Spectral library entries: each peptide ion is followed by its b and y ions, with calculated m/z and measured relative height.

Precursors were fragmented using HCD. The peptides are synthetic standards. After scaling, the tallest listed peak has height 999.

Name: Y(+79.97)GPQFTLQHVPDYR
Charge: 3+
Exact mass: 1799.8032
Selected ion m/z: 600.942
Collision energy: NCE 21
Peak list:
175.12 | 24 <y1>; 338.18 | 349 <y2>; 393.70 | 48 <y6^2+>; 457.73 | 36 <y7^2+>; 514.27 | 265 <y8^2+>; 526.17 | 229 <b4>
550.26 | 265 <y4>; 564.79 | 674 <y9^2+>; 576.75 | 72 <b9^2+>; 626.28 | 132 <b10^2+>; 638.33 | 999 <y10^2+>; 673.24 | 205 <b5>
702.36 | 108 <y11^2+>; 732.32 | 265 <b12^2+>; 750.88 | 181 <y12^2+>; 779.39 | 120 <y13^2+>
END

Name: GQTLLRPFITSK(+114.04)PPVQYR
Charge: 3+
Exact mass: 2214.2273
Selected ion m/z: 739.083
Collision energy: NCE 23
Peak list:
175.12 | 20 <y1>; 186.09 | 80 <b2>; 287.14 | 50 <b3>; 380.21 | 509 <y6^2+>; 400.22 | 10 <b4>; 466.24 | 10 <y3>
501.28 | 50 <y7^2+>; 513.81 | 30 <b9^2+>; 544.80 | 50 <y8^2+>; 564.33 | 50 <b10^2+>; 595.32 | 60 <y9^2+>; 607.85 | 20 <b11^2+>
662.36 | 80 <y5>; 669.40 | 70 <b6>; 728.92 | 290 <b12^2+>; 759.41 | 999 <y6>; 773.92 | 40 <y12^2+>; 777.44 | 30 <b13^2+>
851.97 | 50 <y13^2+>; 908.52 | 110 <y14^2+>; 965.06 | 80 <y15^2+>; 1001.55 | 40 <y7>; 1015.58 | 260 <y16^2+>; 1026.61 | 120 <b9>
1088.58 | 40 <y8>; 1127.66 | 100 <b10>; 1189.63 | 30 <y9>; 1214.69 | 50 <b11>; 1456.83 | 130 <b12>
END

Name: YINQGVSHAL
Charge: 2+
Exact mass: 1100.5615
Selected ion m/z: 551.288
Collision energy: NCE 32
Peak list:
132.10 | 60 <y1>; 203.14 | 50 <y2>; 277.15 | 400 <b2>; 340.20 | 350 <y3>; 356.19 | 30 <y7^2+>; 391.20 | 130 <b3>
413.21 | 40 <y8^2+>; 427.23 | 490 <y4>; 450.22 | 30 <b8^2+>; 519.26 | 30 <b4>; 526.30 | 100 <y5>; 576.28 | 10 <b5>
583.32 | 629 <y6>; 711.38 | 110 <y7>; 825.42 | 999 <y8>; 938.51 | 120 <y9>
END

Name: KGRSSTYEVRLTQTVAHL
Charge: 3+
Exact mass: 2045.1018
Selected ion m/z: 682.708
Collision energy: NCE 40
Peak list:
132.10 | 140 <y1>; 186.12 | 80 <b2>; 269.16 | 999 <y2>; 309.17 | 20 <b6^2+>; 340.20 | 190 <y3>; 342.22 | 160 <b3>
429.26 | 30 <b4>; 439.27 | 40 <y4>; 455.22 | 80 <b8^2+>; 582.81 | 110 <b10^2+>; 617.34 | 70 <b6>; 689.88 | 120 <b12^2+>
753.90 | 210 <b13^2+>; 765.92 | 50 <y13^2+>; 769.42 | 50 <y7>; 804.43 | 400 <b14^2+>; 853.96 | 470 <b15^2+>; 889.48 | 260 <b16^2+>
909.44 | 250 <b8>; 1008.51 | 70 <b9>
END

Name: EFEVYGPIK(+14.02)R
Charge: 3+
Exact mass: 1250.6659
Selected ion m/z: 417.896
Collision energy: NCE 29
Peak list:
175.12 | 80 <y1>; 264.19 | 170 <y4^2+>; 277.12 | 40 <b2>; 292.70 | 509 <y5^2+>; 317.23 | 50 <y2>; 374.23 | 999 <y6^2+>
423.76 | 460 <y7^2+>; 430.31 | 40 <y3>; 488.28 | 370 <y8^2+>; 527.37 | 100 <y4>; 561.82 | 20 <y9^2+>; 584.39 | 310 <y5>
747.45 | 270 <y6>
END